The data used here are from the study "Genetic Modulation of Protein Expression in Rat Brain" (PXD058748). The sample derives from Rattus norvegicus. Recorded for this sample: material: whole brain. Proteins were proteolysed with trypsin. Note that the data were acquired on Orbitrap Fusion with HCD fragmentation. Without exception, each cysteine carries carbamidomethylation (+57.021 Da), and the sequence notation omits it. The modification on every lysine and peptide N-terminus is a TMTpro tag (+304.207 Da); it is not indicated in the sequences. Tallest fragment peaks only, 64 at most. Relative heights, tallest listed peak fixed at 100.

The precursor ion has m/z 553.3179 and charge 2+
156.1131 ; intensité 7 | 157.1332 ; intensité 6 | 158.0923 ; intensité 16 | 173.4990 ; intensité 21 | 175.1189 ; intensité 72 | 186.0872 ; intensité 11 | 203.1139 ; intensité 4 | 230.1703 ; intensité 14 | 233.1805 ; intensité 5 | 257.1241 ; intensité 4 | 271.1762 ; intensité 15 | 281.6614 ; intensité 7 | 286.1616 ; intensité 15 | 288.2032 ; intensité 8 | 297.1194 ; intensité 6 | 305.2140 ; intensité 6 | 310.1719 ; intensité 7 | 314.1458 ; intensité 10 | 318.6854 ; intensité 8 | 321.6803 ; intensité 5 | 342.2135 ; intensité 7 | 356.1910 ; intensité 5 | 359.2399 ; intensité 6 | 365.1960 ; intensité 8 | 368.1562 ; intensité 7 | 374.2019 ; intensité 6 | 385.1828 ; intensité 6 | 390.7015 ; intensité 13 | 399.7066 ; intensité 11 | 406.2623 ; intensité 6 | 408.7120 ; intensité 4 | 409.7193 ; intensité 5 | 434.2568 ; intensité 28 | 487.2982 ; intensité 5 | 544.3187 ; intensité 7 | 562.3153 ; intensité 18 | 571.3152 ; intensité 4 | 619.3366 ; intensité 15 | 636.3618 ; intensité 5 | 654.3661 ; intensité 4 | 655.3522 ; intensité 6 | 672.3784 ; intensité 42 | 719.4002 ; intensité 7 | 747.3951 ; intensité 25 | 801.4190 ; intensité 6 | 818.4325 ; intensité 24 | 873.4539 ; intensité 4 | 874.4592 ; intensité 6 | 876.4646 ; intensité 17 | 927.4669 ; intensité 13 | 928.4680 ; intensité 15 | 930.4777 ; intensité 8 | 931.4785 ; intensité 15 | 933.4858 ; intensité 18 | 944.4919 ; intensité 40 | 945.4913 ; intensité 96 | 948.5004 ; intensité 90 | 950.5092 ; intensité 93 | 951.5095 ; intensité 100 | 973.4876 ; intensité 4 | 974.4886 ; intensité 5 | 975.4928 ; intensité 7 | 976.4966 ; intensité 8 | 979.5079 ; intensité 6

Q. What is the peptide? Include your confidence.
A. EQGQALR
Conf.: high

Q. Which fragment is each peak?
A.
| m/z | ion |
|---|---|
| 175.1189 | y1 |
| 288.2032 | y2 |
| 359.2399 | y3 |
| 487.2982 | y4 |
| 544.3187 | y5 |
| 672.3784 | y6 |
| 434.2568 | b1 |
| 562.3153 | b2 |
| 619.3366 | b3 |
| 747.3951 | b4 |
| 818.4325 | b5 |
| 158.0923 | y1-NH3 |
| 271.1762 | y2-NH3 |
| 342.2135 | y3-NH3 |
| 655.3522 | y6-NH3 |
| 406.2623 | a1 |
| 719.4002 | a4 |
| 257.1241 | internal GQA |
| 314.1458 | internal QGQ |
| 385.1828 | internal QGQA |
| 305.2140 | intact tag |

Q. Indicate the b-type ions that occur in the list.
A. b1, b2, b3, b4 and b5.

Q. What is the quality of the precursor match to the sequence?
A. By calculation the m/z is 553.3179, which means an error of 0.0 ppm.